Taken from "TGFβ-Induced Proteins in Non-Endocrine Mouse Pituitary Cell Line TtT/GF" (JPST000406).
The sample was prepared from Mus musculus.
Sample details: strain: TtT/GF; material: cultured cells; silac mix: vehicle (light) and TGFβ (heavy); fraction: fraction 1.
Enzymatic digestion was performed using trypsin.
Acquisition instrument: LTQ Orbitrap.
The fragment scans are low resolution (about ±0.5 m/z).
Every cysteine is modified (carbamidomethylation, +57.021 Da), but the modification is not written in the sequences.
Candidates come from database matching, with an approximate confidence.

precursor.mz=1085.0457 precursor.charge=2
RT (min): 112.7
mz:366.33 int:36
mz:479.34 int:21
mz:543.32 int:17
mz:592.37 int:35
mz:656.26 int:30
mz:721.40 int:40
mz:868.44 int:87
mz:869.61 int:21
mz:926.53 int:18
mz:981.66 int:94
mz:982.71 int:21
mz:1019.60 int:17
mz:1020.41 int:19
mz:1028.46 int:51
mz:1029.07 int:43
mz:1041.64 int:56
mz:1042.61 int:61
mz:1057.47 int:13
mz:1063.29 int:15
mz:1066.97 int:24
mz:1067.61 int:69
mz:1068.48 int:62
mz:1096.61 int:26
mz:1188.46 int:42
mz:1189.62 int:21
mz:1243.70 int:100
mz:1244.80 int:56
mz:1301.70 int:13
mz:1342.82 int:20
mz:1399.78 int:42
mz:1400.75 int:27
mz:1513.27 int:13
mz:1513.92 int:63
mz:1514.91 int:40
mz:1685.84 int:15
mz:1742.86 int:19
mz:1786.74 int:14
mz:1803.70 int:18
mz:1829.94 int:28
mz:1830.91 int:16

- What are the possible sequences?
  * IPESGGDNGVFDIFELIGGAR[+6.0201] 99%

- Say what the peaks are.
  y11 1243.70, y9 981.66, y8 868.44, y14 1513.92, y11 13C 1244.80, y20++ 1028.46, b12 1188.46, y13 1399.78, y7 721.40, y14 13C 1514.91, y4 366.33, y6 592.37, b7 656.26, y18 1829.94, y13 13C 1400.75, y10 1096.61, y5 479.34, b12 13C 1189.62, y9 13C 982.71, y8 13C 869.61, y12 1342.82, y17 1742.86, b10 926.53, y20-H2O++ 1019.60, y18 13C 1830.91, y16 1685.84, b13 1301.70

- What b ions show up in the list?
  b7, b10, b12 and b13.

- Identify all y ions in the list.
  y4, y5, y6, y7, y8, y9, y10, y11, y12, y13, y14, y16, y17, y18 and y20.

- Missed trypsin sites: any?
  No missed cleavages.